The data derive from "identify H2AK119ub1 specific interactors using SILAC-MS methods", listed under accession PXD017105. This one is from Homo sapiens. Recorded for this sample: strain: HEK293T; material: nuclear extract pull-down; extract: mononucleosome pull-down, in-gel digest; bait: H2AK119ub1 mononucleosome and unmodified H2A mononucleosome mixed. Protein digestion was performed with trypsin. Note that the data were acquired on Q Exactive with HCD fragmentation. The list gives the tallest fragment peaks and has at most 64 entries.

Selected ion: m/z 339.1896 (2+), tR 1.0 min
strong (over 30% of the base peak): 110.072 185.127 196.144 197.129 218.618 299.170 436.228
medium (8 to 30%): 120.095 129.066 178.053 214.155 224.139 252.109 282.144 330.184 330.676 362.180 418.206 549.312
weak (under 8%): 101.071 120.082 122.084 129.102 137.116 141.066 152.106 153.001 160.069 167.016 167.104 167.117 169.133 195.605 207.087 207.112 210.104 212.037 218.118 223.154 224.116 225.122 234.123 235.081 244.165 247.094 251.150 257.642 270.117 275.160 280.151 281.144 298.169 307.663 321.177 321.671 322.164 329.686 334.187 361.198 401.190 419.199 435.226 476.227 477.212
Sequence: GALGGFR (confidence 80%)
What each peak is:
436.228,y4
218.618,y4++
549.312,y5
275.160,y5++
129.066,b2
299.170,b4
361.198,y3-H2O
362.180,y3-NH3
419.199,y4-NH3
210.104,y4-NH3++
224.139,b3-H2O
101.071,a2
214.155,a3
330.184,prec-H2O++
330.676,prec-NH3++
185.127,internal-AL
120.082,imm F